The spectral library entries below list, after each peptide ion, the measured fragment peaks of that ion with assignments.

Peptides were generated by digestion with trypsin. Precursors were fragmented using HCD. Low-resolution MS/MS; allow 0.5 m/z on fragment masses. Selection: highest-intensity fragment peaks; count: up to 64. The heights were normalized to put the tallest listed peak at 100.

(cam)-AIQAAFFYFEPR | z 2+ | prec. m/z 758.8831
136.1=2 = imm. Y; 154.0=2; 169.1=15; 172.0=2; 173.1=2; 175.1=7 = y1+
182.1=2; 183.0=2; 200.1=7; 213.8=4; 214.2=100 = a2+; 215.1=6
242.1=26 = b2+; 243.1=3; 254.1=5 = y2-H2O+; 255.1=14 = y2-NH3+; 267.1=2; 271.2=5
272.2=55 = y2+; 273.1=4; 283.1=4; 290.1=3; 295.1=3; 311.1=4
313.2=2; 341.1=8; 365.9=2; 366.2=4; 370.2=15 = b3+; 373.2=2
384.0=3; 401.2=7 = y3+; 412.1=3; 418.1=3; 440.1=3; 441.2=13 = b4+
458.1=3; 495.1=2 = b5-NH3+; 512.2=5 = b5+; 529.2=2; 548.2=13 = y4+; 549.0=2 = y4+ isotope
629.2=3; 631.1=2; 711.3=17 = y5+; 712.3=4 = y5+ isotope; 858.4=21 = y6+; 859.3=7 = y6+ isotope
1005.1=2; 1005.4=35 = y7+; 1006.5=11 = y7+ isotope; 1076.5=36 = y8+; 1077.4=13 = y8+ isotope; 1147.5=36 = y9+
1148.5=17 = y9+ isotope; 1149.7=3; 1257.5=4 = y10-H2O+; 1258.5=12 = y10-NH3+; 1259.4=4 = y10-NH3+ isotope; 1275.5=54 = y10+
1276.5=26 = y10+ isotope; 1277.0=2; 1277.6=7; 1388.7=2 = y11+
Certainty: strong, 85%

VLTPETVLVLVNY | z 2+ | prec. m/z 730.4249
136.0=41 = imm. Y; 165.0=20; 182.0=27 = y1+; 185.1=81 = a2+; 199.1=9; 213.1=100 = b2+
214.1=25; 215.1=14; 216.0=17; 227.1=25; 237.0=29; 250.1=16
261.0=16; 262.0=56; 278.1=12 = y2-H2O+; 279.1=60; 296.0=65 = y2+; 310.1=41
312.2=12; 314.2=26 = b3+; 326.2=13; 327.2=12; 328.1=39; 399.2=10
409.2=28; 411.2=12 = b4+; 413.3=12; 425.3=16; 427.2=49; 508.3=12 = y4+
510.2=18; 512.3=24; 522.2=19 = b5-H2O+; 524.3=10; 526.2=21; 528.3=9
540.2=55 = b5+; 595.2=8; 609.3=10; 611.3=12; 621.3=18; 623.2=33 = b6-H2O+
639.3=57; 640.4=10; 641.3=39 = b6+; 704.3=9; 722.3=26 = b7-H2O+; 723.3=8 = b7-H2O+ isotope
734.3=16; 738.3=11; 740.3=51 = b7+; 741.4=15 = b7+ isotope; 752.4=31; 753.3=8
754.3=12; 835.5=60 = b8-H2O+; 836.4=15 = b8-H2O+ isotope; 851.3=12; 853.5=55 = b8+; 854.4=13 = b8+ isotope
934.5=27 = b9-H2O+; 935.5=9 = b9-H2O+ isotope; 952.5=20 = b9+; 1047.6=8 = b10-H2O+
Certainty: very strong, 99%